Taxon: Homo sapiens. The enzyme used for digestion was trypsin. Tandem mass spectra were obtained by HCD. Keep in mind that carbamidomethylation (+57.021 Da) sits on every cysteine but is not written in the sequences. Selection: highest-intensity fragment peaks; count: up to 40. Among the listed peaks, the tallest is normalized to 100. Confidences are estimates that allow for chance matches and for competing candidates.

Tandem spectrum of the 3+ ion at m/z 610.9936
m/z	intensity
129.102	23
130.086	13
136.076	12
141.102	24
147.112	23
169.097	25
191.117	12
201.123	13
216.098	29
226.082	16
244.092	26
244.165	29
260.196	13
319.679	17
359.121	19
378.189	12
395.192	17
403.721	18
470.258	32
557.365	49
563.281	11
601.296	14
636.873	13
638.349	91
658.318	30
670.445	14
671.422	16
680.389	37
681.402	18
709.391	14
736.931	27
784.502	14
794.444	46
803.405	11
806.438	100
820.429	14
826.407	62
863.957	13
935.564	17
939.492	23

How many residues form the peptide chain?
It has 16 residues.

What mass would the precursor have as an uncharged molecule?
The m/z less the proton mass (1.00728), all multiplied by 3, is 1829.959 Da.

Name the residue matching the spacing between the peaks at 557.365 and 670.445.
Here the gap is 113.080, a match for leucine or isoleucine (L/I) with its residue mass of 113.084.

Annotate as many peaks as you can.
147.112: y1, 260.196: y2, 557.365: y5, 670.445: y6, 935.564: y8, 636.873: y11^2, 680.389: y12^2, 736.931: y13^2, 794.444: y14^2, 244.092: b2, 359.121: b3, 129.102: y1-H2O, 130.086: y1-NH3, 226.082: b2-H2O, 216.098: a2

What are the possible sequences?
1. NEDISSHLHQIPSLLK (0.99)

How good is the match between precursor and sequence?
Error -2.5 ppm vs. calculated m/z 610.9951.

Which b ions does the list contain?
b2 and b3.

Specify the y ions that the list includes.
y1, y2, y5, y6, y8, y11, y12, y13 and y14.